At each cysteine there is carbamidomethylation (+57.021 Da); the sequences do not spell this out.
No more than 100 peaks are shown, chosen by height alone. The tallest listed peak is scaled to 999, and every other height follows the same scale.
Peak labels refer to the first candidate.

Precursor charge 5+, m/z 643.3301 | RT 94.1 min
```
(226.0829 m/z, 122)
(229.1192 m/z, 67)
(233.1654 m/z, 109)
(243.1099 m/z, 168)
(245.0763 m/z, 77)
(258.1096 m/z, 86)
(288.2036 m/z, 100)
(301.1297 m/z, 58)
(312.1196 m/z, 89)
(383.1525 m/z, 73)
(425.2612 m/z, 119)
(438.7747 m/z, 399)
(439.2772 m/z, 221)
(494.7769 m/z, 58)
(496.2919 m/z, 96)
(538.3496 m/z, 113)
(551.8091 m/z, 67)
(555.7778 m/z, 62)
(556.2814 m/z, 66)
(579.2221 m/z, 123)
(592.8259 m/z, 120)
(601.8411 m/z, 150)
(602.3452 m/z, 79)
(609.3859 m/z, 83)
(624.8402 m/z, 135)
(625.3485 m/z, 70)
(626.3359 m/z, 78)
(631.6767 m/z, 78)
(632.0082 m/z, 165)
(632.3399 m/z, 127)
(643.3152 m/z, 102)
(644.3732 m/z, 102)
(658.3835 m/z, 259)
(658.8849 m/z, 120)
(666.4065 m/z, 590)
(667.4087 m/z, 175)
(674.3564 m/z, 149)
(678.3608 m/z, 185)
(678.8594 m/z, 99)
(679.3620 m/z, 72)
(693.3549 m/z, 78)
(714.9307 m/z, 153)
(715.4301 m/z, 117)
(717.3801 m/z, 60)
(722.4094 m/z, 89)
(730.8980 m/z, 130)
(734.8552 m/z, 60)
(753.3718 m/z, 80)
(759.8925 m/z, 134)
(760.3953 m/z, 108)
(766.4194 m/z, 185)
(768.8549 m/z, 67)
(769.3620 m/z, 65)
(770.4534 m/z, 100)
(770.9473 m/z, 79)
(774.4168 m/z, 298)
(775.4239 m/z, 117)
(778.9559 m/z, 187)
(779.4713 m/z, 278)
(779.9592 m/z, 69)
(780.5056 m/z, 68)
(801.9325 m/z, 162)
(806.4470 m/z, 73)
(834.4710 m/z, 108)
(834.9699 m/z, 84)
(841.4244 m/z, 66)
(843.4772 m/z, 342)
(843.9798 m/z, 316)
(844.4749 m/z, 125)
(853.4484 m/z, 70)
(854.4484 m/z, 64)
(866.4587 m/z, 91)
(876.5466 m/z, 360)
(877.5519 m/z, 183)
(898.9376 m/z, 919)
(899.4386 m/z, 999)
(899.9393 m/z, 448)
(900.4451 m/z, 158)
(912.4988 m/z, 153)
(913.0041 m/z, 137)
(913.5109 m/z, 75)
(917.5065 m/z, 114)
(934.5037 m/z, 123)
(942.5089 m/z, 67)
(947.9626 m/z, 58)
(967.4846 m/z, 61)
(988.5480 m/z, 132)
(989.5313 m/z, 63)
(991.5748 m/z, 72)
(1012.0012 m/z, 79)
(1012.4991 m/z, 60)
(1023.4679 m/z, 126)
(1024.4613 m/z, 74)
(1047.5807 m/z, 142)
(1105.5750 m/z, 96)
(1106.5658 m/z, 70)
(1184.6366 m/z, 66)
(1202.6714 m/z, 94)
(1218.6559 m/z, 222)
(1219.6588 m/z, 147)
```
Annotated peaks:
288.2036  y2+
425.2612  y3+
538.3496  y4+
609.3859  y5+
666.4065  y6+
876.5466  y8+
438.7747  y8++
991.5748  y9+
496.2919  y9++
624.8402  y12++
774.4168  b6+
942.5089  b8+
1105.5750  b9+
1218.6559  b10+
678.3608  b11++
759.8925  b12++
841.4244  b13++
898.9376  b14++
551.8091  y10-H2O++
233.1654  a2+
258.1096  internal-GAE
579.2221  internal-HYYD
439.2772  y8++ isotope
667.4087  y6+ isotope
678.8594  b11++ isotope
679.3620  b11++ 2nd isotope
760.3953  b12++ isotope
775.4239  b6+ isotope
877.5519  y8+ isotope
899.4386  b14++ isotope
899.9393  b14++ 2nd isotope
900.4451  b14++ 3rd isotope
1219.6588  b10+ isotope
Best candidate: FILREDPAYLHYYDPAGAEDPLGAIHLR
Confidence: 99%
Formula: C149H218N38O42 | Theoretical neutral mass: 3211.6091 Da | Error: +1.6 ppm | Intensity explained: 49% | Bonds covered: 16 of 27 | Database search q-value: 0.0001 | Observed mass: 3211.614 Da | Residues the ladder does not order: F1-D6, P7-A8, P15-A16, G17-E19, P21-L22, L27-R28

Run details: Sample source (organism): Homo sapiens. Conditions of this sample: time: 7 h; method: label-free. Digest: trypsin. Fragmentation was carried out by HCD.